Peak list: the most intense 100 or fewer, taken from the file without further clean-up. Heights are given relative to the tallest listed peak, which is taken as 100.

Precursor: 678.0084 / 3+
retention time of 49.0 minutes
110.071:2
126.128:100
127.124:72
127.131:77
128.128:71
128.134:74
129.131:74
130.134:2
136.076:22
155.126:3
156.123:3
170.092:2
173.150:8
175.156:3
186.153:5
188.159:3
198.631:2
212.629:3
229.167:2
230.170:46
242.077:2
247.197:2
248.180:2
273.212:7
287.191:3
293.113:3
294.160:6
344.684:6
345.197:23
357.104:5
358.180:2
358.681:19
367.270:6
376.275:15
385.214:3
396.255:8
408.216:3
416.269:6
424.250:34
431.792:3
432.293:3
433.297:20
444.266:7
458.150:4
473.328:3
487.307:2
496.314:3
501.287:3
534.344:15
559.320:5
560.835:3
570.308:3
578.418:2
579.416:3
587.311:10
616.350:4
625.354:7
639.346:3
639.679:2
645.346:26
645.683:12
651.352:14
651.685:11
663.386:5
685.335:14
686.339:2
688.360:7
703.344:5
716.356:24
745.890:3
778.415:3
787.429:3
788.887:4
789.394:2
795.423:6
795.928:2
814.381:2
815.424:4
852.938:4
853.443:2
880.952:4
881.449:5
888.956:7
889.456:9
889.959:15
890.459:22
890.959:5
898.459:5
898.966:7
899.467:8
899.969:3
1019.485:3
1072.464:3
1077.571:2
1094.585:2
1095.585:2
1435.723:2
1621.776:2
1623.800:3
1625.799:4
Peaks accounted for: y1 +K(+229.16) = 376.275, y2 2+ +K(+229.16) = 367.270, y3 2+ +E = 431.792, y4 2+ +E = 496.314, y5 2+ +E = 560.835, y6 2+ +E = 625.354, b1 +(+229.16)-D = 345.197, b2 +V = 444.266, b3 +G = 501.287, y4-H2O 2+ = 487.307, y6-H2O 2+ = 616.350, y9-H3PO4 2+ = 745.890, y10-H3PO4 2+ = 795.423, b4-H3PO4 = 570.308, b5-H3PO4 = 685.335, b6-H3PO4 = 814.381, b8-H3PO4 = 1072.464, a2 = 416.269, parent-H3PO4 3+ = 645.346, whole tag = 230.170, reporter = 126.128, reporter = 127.124, reporter = 127.131, reporter = 128.128, reporter = 128.134, reporter = 129.131, reporter = 130.134, y3 2+ isotope = 432.293, parent-H3PO4 3+ isotope = 645.683, b5-H3PO4 isotope = 686.339, y10-H3PO4 2+ isotope = 795.928
Potential peptides:
  (+229.16)-DVGS(+79.97)DEEEEK(+229.16)K(+229.16)	99%
Molecular formula: C74[13C]12H142N16[15N]3O34P
Monoisotopic mass: 2031.0018 Da
Precursor mass error: +0.8 ppm
Matched intensity: 61%
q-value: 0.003
Cleavage: one end was not made by the enzyme
Order taken from the database: S4-D5

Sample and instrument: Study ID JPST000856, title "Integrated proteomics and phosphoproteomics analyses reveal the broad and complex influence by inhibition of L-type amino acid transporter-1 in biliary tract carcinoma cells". In terms of species, the sample is from Homo sapiens. Sample conditions: strain: HuCCT1; material: biliary tract cancer cells; extract: IMAC phosphopeptide enrichment. Proteins were cut into peptides with trypsin. Which instrument? Q Exactive.